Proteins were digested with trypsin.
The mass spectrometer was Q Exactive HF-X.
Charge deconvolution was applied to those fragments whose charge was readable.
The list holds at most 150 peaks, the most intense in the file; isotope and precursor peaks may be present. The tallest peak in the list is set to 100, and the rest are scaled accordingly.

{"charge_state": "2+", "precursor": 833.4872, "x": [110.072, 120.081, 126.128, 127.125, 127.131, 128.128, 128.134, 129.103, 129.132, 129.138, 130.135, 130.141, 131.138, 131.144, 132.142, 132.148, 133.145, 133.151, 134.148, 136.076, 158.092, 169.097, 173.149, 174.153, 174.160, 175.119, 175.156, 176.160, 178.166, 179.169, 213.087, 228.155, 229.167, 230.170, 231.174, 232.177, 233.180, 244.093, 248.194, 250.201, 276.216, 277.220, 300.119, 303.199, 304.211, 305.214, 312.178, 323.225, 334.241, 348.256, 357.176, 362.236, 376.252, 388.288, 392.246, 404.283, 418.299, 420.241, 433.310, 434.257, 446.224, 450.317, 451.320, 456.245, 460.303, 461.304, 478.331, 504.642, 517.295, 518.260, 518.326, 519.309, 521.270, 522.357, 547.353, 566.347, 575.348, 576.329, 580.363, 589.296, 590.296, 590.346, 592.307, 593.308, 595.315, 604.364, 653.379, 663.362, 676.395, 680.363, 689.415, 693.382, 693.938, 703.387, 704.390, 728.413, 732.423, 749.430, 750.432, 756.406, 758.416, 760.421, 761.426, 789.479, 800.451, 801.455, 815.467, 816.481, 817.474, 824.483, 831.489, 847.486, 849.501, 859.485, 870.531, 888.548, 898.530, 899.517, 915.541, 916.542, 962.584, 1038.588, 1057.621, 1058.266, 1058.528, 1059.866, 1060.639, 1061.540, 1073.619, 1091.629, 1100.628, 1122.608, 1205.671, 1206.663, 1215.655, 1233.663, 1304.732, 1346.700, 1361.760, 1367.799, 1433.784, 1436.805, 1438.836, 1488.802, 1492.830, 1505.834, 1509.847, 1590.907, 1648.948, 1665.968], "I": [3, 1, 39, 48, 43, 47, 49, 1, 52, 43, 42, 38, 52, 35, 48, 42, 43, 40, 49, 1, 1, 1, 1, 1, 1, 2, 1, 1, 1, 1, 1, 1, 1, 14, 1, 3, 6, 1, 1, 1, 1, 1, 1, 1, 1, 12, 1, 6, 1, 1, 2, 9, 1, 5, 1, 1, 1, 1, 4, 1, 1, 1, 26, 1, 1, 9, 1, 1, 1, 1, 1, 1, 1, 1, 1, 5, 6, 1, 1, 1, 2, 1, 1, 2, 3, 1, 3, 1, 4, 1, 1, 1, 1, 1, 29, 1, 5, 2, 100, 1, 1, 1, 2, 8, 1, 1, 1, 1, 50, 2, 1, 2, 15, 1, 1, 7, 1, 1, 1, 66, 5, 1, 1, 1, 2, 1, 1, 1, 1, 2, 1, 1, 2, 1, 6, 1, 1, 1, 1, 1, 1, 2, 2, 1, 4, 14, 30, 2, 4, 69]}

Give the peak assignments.
  451.32 y1
  566.35 y2
  653.38 y3
  750.43 y4
  849.50 y5
  962.58 y6
  1091.63 y7
  1205.67 y8
  1304.73 y9
  362.24 b1
  461.30 b2
  575.35 b3
  704.39 b4
  817.47 b5
  916.54 b6
  1100.63 b8
  1215.66 b9
  732.42 y4-18
  831.49 y5-18
  1073.62 y7-18
  800.45 b5-17
  898.53 b6-18
  899.52 b6-17
  334.24 a1
  433.31 a2
  547.35 a3
  676.40 a4
  789.48 a5
  888.55 a6
  824.48 precursor-18^2
  1665.97 precursor
  244.09 int NE
  300.12 int PSD
  357.18 int NEL
  456.25 int VNEL
  305.21 whole tag
  126.13 tag reporter
  127.13 tag reporter
  127.13 tag reporter
  128.13 tag reporter
  128.13 tag reporter
  129.13 tag reporter
  129.14 tag reporter
  130.14 tag reporter
  130.14 tag reporter
  131.14 tag reporter
  131.14 tag reporter
  132.14 tag reporter
  132.15 tag reporter
  133.15 tag reporter
  133.15 tag reporter
  134.15 tag reporter

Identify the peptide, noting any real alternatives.
1. (+304.21)-GVNELVPSDK(+304.21) (prob. 99%)

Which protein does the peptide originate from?
Titin (TTN, A0A9F5I8Y1), residues 5480 to 5489.

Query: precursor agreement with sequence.
Since the calculated m/z is 833.4870, the error works out to +0.2 ppm.

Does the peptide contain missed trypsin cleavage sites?
Missed sites: 0.

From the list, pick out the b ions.
b1, b2, b3, b4, b5, b6, b8 and b9.